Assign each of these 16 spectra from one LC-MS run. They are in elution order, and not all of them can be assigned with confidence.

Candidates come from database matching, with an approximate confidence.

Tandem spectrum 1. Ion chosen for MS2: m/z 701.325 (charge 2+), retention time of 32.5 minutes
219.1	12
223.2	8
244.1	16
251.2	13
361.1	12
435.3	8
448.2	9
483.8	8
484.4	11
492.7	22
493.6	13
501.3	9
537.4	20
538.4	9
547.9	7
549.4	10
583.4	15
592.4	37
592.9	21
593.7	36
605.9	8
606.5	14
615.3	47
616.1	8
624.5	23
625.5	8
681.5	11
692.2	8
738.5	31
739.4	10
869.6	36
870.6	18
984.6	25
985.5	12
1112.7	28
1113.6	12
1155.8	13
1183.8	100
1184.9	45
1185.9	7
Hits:
1. HIGTQSGGMDQAIS (confidence 99%)
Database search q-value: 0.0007; Order not fixed by the main ion series: H1-I2, G3-Q5, I13-S14
Fragment assignments: 219.1 (y2), 223.2 (a2), 251.2 (b2), 435.3 (b9++), 483.8 (b10-H2O++), 537.4 (b5), 538.4 (b5 iso1), 592.4 (b12++), 606.5 (b6-H2O), 624.5 (b6), 625.5 (b6 iso1), 681.5 (b7), 738.5 (b8), 739.4 (b8 iso1), 869.6 (b9), 870.6 (b9 iso1), 984.6 (b10), 985.5 (b10 iso1), 1112.7 (b11), 1113.6 (b11 iso1), 1183.8 (b12), 1184.9 (b12 iso1)

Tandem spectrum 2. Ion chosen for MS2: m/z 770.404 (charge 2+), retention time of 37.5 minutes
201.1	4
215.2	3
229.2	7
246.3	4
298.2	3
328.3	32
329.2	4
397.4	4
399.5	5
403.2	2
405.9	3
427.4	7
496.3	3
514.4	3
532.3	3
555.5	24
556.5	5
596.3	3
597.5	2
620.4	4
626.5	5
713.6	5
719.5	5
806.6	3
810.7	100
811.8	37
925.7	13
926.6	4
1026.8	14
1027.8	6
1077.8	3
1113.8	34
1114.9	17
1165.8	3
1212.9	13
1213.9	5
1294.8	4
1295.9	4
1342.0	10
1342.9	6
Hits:
1. VVEVSTDPSAPSRPV (confidence 99%)
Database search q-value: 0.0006; Order not fixed by the main ion series: P11-R13, P14-V15
Fragment assignments: 215.2 (y2), 328.3 (b3), 399.5 (a4), 405.9 (y8++), 427.4 (b4), 496.3 (b5-H2O), 555.5 (y5), 556.5 (y5 iso1), 626.5 (y6), 713.6 (y7), 810.7 (y8), 811.8 (y8 iso1), 925.7 (y9), 926.6 (y9 iso1), 1026.8 (y10), 1027.8 (y10 iso1), 1113.8 (y11), 1114.9 (y11 iso1), 1212.9 (y12), 1213.9 (y12 iso1), 1342.0 (y13), 1342.9 (y13 iso1)

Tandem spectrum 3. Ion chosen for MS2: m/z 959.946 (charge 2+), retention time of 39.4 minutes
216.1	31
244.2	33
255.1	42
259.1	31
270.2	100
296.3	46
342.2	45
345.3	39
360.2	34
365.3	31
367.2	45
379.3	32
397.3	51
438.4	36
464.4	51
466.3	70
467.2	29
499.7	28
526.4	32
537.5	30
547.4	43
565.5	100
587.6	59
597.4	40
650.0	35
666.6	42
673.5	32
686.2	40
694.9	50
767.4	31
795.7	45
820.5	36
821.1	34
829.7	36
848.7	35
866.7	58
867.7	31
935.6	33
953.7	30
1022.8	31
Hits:
1. TPAPVVTEASSEESGNTATA (confidence 90%)
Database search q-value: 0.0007; Order not fixed by the main ion series: T1-A3, S11-A20
Fragment assignments: 270.2 (b3), 367.2 (b4), 466.3 (b5), 467.2 (b5 iso1), 537.5 (a6), 547.4 (b6-H2O), 565.5 (b6), 666.6 (b7), 795.7 (b8), 866.7 (b9), 867.7 (b9 iso1), 953.7 (b10)

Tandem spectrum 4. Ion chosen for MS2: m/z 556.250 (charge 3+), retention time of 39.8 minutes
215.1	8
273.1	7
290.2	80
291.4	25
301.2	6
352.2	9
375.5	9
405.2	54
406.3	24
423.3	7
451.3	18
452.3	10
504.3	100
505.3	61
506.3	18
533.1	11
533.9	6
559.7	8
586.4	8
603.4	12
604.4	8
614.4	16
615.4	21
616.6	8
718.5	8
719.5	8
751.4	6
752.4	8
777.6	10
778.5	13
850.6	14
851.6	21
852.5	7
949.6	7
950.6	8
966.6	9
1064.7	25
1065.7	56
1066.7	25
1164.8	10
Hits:
1. VDVHYYGDDVVDDR (confidence 99%)
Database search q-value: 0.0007; Order not fixed by the main ion series: V1-D2, V3-H4, Y6-D8, D13-R14
Fragment assignments: 215.1 (b2), 273.1 (y2-NH3), 290.2 (y2), 405.2 (y3), 423.3 (a4), 451.3 (b4), 504.3 (y4), 533.1 (b9++), 603.4 (y5), 614.4 (b5), 718.5 (y6), 949.6 (b8)

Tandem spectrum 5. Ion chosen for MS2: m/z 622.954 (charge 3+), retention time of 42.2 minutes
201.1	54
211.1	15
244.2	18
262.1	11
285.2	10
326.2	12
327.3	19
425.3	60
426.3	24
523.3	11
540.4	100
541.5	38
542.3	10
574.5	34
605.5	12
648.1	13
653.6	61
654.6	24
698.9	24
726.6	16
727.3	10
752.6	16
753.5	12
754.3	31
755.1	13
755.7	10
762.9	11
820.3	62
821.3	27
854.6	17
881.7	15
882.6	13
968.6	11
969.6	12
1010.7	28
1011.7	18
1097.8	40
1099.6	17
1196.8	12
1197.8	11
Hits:
1. EVDQTFHEEVIN[Deamidated]YSR (confidence 98%)
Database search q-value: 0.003; Order not fixed by the main ion series: E1-V2, D3-T5, S14-R15
Fragment assignments: 201.1 (a2), 262.1 (y2), 326.2 (b3-H2O), 327.3 (y5++ or b3-NH3), 425.3 (y3), 426.3 (y3 iso1), 523.3 (y4-NH3), 540.4 (y4), 541.5 (y4 iso1), 574.5 (y9++), 648.1 (y10++), 653.6 (y5), 654.6 (y5 iso1), 752.6 (y6), 820.3 (y13++), 881.7 (y7), 968.6 (b8-H2O), 1010.7 (y8), 1011.7 (y8 iso1)

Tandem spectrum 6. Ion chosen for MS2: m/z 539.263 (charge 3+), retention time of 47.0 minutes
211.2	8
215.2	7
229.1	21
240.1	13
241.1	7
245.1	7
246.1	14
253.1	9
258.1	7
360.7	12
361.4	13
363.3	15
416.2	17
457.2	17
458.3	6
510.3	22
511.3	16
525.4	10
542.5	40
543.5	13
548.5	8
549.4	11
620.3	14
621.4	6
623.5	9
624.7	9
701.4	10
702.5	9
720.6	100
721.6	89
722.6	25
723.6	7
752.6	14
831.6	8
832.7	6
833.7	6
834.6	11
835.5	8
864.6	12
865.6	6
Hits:
1. KEGNLPLYGFHDPE (confidence 85%)
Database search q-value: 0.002; Protein match: 6-phosphogluconate dehydrogenase, decarboxylating 2 (PGD2, Q9FWA3); Position in protein: 50-63; Species: Arabidopsis thaliana; Order not fixed by the main ion series: K1-E2, G3-N4, P6-L7, G9-D12, P13-E14
Fragment assignments: 215.2 (b4++), 245.1 (y2), 258.1 (b2), 525.4 (b5-NH3), 542.5 (b5), 543.5 (b5 iso1), 701.4 (y6), 752.6 (b7), 864.6 (y7), 865.6 (y7 iso1)

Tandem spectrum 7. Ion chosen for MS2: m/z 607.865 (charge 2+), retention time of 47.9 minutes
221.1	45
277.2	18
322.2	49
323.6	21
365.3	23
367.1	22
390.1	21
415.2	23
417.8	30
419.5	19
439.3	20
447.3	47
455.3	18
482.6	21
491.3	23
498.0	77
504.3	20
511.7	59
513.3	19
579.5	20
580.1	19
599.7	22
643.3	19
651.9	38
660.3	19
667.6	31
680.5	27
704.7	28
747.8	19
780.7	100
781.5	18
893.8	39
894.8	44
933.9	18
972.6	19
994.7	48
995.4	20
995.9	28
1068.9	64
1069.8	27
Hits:
1. GYTIIRPGPLK (confidence 99%)
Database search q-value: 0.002; Order not fixed by the main ion series: P7-L10
Fragment assignments: 221.1 (b2), 322.2 (b3), 447.3 (y8++), 498.0 (y9++), 511.7 (y5), 579.5 (y10++), 667.6 (y6), 704.7 (b6), 780.7 (y7), 781.5 (y7 iso1), 893.8 (y8), 994.7 (y9), 1068.9 (b10), 1069.8 (b10 iso1)

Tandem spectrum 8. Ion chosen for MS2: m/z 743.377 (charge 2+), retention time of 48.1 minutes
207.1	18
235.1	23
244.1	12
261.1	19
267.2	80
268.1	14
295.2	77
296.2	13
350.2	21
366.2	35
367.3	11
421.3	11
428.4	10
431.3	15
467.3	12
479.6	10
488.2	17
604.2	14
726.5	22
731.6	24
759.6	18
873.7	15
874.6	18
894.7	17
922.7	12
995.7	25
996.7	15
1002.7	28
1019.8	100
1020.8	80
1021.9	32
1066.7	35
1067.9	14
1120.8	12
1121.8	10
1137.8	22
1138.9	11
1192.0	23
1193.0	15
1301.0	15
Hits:
1. FFATPPVHGSLANQ (confidence 80%)
Fragment assignments: 261.1 (y2), 267.2 (a2), 295.2 (b2), 366.2 (b3), 367.3 (b3 iso1), 428.4 (y4-NH3), 467.3 (b4), 726.5 (y7), 922.7 (y9), 1002.7 (y10-NH3), 1019.8 (y10), 1020.8 (y10 iso1), 1120.8 (y11), 1121.8 (y11 iso1), 1192.0 (y12), 1193.0 (y12 iso1)

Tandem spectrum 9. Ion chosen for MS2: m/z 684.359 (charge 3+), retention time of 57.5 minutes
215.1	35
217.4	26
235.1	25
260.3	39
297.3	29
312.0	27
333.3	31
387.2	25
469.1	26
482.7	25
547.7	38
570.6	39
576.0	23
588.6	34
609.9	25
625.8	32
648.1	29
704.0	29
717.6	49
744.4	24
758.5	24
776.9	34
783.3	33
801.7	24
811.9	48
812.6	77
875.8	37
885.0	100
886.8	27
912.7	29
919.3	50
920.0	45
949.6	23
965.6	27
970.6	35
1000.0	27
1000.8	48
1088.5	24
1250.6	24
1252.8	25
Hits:
1. ITDVASTINHDPEIGDLLK (confidence 85%)
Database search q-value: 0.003; Order not fixed by the main ion series: I1-T2, D3-V4, S6-I8, N9-H10, P12-L17, L18-K19
Fragment assignments: 260.3 (y2), 625.8 (y11++), 776.9 (y14++), 801.7 (b8), 811.9 (y15++), 885.0 (y8), 919.3 (y17++), 1000.0 (y9)

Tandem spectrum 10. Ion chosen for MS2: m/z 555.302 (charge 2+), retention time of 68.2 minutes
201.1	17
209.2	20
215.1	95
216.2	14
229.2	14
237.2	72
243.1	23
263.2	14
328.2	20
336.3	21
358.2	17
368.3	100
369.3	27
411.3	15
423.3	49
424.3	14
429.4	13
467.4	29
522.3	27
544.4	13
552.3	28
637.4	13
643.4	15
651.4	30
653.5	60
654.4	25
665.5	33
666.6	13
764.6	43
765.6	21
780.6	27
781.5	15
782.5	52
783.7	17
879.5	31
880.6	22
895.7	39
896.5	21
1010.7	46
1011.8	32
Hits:
1. VDLEWVHVL (confidence 99%)
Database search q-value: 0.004; Order not fixed by the main ion series: V8-L9
Fragment assignments: 215.1 (b2), 328.2 (b3), 368.3 (y3), 369.3 (y3 iso1), 429.4 (a4), 467.4 (y4), 643.4 (b5), 653.5 (y5), 654.4 (y5 iso1), 782.5 (y6), 783.7 (y6 iso1), 879.5 (b7), 880.6 (b7 iso1), 895.7 (y7), 896.5 (y7 iso1), 1010.7 (y8), 1011.8 (y8 iso1)

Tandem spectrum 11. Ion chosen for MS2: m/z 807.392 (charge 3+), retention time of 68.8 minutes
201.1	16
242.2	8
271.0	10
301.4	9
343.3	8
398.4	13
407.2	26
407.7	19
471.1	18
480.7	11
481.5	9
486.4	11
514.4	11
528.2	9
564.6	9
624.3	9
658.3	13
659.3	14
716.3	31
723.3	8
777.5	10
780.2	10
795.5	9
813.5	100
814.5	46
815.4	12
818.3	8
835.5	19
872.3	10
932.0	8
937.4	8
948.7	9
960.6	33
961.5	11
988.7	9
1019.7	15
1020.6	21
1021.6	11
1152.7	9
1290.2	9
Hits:
1. VTDGIYEGIAIGGDVFPGSTLSDH (confidence 90%)
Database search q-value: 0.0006; Order not fixed by the main ion series: V1-T2, D3-I5, Y6-G8, I11-V15, S19-T20, L21-S22, D23-H24
Fragment assignments: 201.1 (b2), 271.0 (y2), 407.2 (y8++), 471.1 (y4), 480.7 (y9++), 486.4 (b5), 659.3 (y6), 716.3 (y7), 795.5 (y8-H2O or b16-H2O++), 813.5 (y8), 814.5 (y8 iso1), 835.5 (b8), 948.7 (b9), 960.6 (y9), 961.5 (y9 iso1), 1019.7 (b10)

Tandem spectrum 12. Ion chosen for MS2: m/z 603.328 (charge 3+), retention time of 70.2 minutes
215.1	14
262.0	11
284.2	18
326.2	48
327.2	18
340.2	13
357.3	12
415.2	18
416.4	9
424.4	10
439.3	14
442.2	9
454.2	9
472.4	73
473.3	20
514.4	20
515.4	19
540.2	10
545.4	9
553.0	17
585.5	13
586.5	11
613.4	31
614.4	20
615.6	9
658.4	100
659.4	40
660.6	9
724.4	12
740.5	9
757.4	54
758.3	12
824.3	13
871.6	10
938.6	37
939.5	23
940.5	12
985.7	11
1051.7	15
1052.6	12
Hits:
1. VN[Deamidated]GIEVPLDLVGEPLDK (confidence 95%)
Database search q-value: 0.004; Order not fixed by the main ion series: V1-N2, G3-E5, P7-L8, G12-E13, P14-K17
Fragment assignments: 215.1 (b2), 357.3 (y3-H2O or a4), 472.4 (y4), 473.3 (y4 iso1), 514.4 (b5), 613.4 (b6), 658.4 (y6), 659.4 (y6 iso1), 757.4 (y7), 758.3 (y7 iso1), 938.6 (b9), 939.5 (b9 iso1), 985.7 (y9), 1051.7 (b10), 1052.6 (b10 iso1)

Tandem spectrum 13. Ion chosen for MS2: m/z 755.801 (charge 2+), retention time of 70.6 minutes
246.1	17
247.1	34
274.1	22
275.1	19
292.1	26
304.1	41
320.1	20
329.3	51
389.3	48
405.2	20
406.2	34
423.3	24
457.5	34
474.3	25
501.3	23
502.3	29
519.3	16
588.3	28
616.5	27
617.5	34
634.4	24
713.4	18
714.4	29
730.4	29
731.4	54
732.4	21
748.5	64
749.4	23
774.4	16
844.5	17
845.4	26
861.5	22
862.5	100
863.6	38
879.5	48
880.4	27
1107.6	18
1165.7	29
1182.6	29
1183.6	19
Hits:
1. QYNLDNMMDGFY (confidence 99%)
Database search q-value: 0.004; Order not fixed by the main ion series: Q1-Y2, M8-G10, F11-Y12
Fragment assignments: 274.1 (b2-H2O), 292.1 (b2), 329.3 (y2), 389.3 (b3-NH3), 406.2 (b3), 501.3 (y4 or b4-H2O), 502.3 (b4-NH3), 519.3 (b4), 616.5 (b5-H2O), 634.4 (b5), 730.4 (b6-H2O), 748.5 (b6), 749.4 (b6 iso1), 861.5 (b7-H2O), 879.5 (b7), 880.4 (b7 iso1), 1107.6 (b9-H2O), 1182.6 (b10), 1183.6 (b10 iso1)

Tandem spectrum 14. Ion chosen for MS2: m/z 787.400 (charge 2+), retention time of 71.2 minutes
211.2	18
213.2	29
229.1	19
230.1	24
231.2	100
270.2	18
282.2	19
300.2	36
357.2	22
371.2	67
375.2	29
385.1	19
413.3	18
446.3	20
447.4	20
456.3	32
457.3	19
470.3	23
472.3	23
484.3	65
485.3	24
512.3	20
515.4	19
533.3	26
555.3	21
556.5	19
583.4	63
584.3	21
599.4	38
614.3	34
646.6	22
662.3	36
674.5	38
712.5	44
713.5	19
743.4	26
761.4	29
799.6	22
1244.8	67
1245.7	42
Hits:
1. ALADLVESADSGDVLV (confidence 90%)
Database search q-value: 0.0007; Order not fixed by the main ion series: A1-D4, A9-D13, L15-V16
Fragment assignments: 213.2 (y2-H2O), 231.2 (y2), 371.2 (b4), 456.3 (a5), 484.3 (b5), 485.3 (b5 iso1), 555.3 (a6), 583.4 (b6), 584.3 (b6 iso1), 712.5 (b7), 713.5 (b7 iso1), 799.6 (b8), 1244.8 (b13), 1245.7 (b13 iso1)

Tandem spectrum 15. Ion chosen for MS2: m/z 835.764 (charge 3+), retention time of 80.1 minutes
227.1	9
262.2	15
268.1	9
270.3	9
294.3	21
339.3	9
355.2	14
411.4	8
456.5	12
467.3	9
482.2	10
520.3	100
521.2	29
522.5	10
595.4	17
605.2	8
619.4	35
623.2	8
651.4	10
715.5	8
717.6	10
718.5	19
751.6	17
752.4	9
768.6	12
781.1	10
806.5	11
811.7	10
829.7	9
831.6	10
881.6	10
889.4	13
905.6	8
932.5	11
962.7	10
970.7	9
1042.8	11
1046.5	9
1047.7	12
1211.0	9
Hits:
1. EAALNLGVLTAEEFDTLVVPEKM[Oxidation] (confidence 90%)
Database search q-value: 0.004; Order not fixed by the main ion series: E1-V8, T10-F14, P20-E21, K22-M23
Fragment assignments: 294.3 (y2), 520.3 (y4), 521.2 (y4 iso1), 595.4 (b6-NH3), 619.4 (y5), 651.4 (b7-H2O), 718.5 (y6), 768.6 (b8), 831.6 (y7), 881.6 (b9), 932.5 (y8), 1047.7 (y9)

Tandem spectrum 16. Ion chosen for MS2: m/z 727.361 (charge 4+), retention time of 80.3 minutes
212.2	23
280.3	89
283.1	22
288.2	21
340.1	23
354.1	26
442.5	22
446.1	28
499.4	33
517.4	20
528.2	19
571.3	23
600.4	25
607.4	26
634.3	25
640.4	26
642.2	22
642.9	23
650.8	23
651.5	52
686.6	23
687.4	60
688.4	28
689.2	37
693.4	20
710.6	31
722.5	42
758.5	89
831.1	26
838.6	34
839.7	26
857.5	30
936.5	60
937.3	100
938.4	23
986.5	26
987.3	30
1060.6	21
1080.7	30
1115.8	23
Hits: unknown

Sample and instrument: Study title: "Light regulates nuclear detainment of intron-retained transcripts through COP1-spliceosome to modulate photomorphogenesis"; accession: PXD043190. The biological source of the sample is Arabidopsis thaliana. The sample: genotype: DCS4 overexpression (Flag tag); treatment: immunoprecipitation bait DCS4 (Flag tag). Protease for the digest: trypsin. Note that the data were acquired on Orbitrap Fusion with HCD fragmentation. Fragment tolerance: 0.5 m/z.